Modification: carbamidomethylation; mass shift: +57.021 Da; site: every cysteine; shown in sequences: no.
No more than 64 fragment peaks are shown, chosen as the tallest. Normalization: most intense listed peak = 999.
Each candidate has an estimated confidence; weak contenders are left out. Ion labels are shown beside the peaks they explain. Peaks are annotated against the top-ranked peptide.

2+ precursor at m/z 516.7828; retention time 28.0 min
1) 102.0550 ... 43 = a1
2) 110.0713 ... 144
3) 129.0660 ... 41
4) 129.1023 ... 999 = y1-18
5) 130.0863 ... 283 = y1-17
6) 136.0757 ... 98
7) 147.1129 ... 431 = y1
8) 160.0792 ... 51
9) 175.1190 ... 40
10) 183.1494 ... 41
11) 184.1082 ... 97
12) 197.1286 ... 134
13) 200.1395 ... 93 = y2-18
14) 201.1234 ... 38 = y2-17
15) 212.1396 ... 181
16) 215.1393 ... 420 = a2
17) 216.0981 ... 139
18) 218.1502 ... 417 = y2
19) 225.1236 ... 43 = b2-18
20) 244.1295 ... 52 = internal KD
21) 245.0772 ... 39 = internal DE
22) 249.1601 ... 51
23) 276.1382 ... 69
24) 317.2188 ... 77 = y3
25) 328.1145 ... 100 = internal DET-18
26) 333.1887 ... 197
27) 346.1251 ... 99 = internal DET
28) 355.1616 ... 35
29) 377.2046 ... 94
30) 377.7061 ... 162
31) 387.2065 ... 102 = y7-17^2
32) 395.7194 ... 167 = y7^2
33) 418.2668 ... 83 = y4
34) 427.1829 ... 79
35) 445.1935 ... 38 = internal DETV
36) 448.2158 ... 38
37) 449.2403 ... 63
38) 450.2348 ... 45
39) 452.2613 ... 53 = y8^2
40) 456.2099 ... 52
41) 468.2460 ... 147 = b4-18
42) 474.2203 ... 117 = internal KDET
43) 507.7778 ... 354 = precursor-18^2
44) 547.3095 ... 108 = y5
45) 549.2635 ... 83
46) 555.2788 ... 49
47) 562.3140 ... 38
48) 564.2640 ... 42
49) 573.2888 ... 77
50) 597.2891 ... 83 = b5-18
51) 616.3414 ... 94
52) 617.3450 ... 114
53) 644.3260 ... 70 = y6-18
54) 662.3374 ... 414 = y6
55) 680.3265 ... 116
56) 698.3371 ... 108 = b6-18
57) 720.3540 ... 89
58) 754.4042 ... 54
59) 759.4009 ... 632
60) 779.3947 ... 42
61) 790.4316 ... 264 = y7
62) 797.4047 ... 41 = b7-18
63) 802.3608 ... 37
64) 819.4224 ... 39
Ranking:
1. ELKDETVAK (0.99)
Modifications: none
Molecular formula: C44H77N11O17
Error: +1.1 ppm
Share of listed intensity explained: 61%
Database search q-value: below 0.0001
Stretches of unproven order: none

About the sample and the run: Derived from Fusobacterium nucleatum subsp. nucleatum ATCC 23726. Experimental condition: strain: ATCC 23726; material: cells; genome: NZ_CP028109.1. The digest was prepared with trypsin. MS2 spectra: HCD, acquired on Orbitrap Fusion.